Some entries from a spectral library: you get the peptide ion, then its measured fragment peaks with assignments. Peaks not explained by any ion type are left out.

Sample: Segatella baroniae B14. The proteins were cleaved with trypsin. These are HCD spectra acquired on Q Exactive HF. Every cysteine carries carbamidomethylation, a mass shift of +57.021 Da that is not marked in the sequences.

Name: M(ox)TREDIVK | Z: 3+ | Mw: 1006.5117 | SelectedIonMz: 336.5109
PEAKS
(72.08,56%) (imm. V),
(74.06,58%) (y1++),
(84.04,27%) (imm. E-H2O),
(84.08,71%) (imm. K-NH3),
(86.10,100%) (imm. L/I),
(88.04,5%) (imm. D),
(102.06,37%) (imm. E),
(129.10,77%) (y1-H2O),
(130.09,65%) (y1-NH3),
(147.11,89%) (y1),
(228.17,9%) (y2-H2O),
(246.18,56%) (y2),
(315.18,8%) (p-CH4SO+++),
(316.62,6%) (b5-NH3++),
(330.84,6%) (p-NH3+++),
(359.27,13%) (y3),
(371.21,8%) (y6-H2O++),
(380.22,28%) (y6++),
(421.74,17%) (y7-H2O++),
(430.75,18%) (y7++),
(474.29,5%) (y4),
(502.22,6%) (int(TRED)),
(585.26,6%) (b5-CH4SO),
(649.26,8%) (b5),
(698.35,6%) (b6-CH4SO)
Estimated probability: 99%

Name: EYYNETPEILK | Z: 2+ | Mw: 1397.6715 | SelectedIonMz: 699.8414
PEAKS
(102.06,3%) (a1),
(129.10,6%) (y1-H2O),
(130.09,5%) (y1-NH3),
(136.08,100%) (imm. Y),
(147.11,12%) (y1),
(216.10,2%) (int(NE-CO)),
(226.08,3%) (int(NE-H2O)),
(227.10,10%) (int(PE)),
(244.09,6%) (int(NE)),
(250.12,2%) (int(YN-CO)),
(260.20,13%) (y2),
(265.12,57%) (a2),
(275.10,7%) (b2-H2O),
(278.11,12%) (int(YN)),
(293.11,18%) (b2),
(327.13,3%) (int(NET-H2O)),
(328.15,3%) (int(ETP)),
(340.19,15%) (int(PEI)),
(345.14,3%) (int(NET)),
(373.28,9%) (y3),
(407.15,4%) (int(YNE)),
(438.17,4%) (b3-H2O),
(441.23,4%) (int(TPEI)),
(453.27,6%) (int(PEIL)),
(502.32,3%) (y4),
(599.38,56%) (y5),
(681.25,6%) (b5-H2O),
(682.42,3%) (y6-H2O),
(811.46,8%) (y7-H2O),
(829.47,20%) (y7),
(925.50,3%) (y8-H2O),
(926.48,10%) (y8-NH3),
(943.51,33%) (y8),
(1089.55,4%) (y9-NH3),
(1106.57,25%) (y9)
Estimated probability: 99%